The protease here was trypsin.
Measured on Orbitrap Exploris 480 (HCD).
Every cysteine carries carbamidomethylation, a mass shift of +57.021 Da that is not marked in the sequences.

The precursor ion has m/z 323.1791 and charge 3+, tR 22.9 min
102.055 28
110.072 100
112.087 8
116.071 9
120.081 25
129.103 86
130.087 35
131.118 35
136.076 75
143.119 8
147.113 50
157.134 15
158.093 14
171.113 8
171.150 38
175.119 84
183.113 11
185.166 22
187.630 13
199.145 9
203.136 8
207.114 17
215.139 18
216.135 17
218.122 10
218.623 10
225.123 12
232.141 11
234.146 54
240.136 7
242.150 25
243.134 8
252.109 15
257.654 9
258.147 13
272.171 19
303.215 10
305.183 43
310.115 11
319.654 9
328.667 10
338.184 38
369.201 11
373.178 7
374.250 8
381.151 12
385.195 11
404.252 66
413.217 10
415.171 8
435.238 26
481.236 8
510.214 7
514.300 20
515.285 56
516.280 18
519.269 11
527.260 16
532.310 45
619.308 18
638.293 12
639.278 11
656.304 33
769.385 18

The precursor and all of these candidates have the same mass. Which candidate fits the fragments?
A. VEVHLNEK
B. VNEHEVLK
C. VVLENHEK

C fits best. Tally of matched b and y ions: 1 for A, 1 for B and 8 for C.

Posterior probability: 99%
Peak labels: [(102.055, "E immonium"), (110.072, "H immonium"), (129.103, "y1-18"), (130.087, "y1-17"), (147.113, "y1"), (171.150, "a2"), (199.145, "b2"), (207.114, "y3^2"), (258.147, "y2-18"), (319.654, "y5-18^2"), (381.151, "internal ENH"), (385.195, "y6^2"), (413.217, "y3"), (527.260, "y4"), (638.293, "y5-18"), (639.278, "y5-17"), (656.304, "y5"), (769.385, "y6")]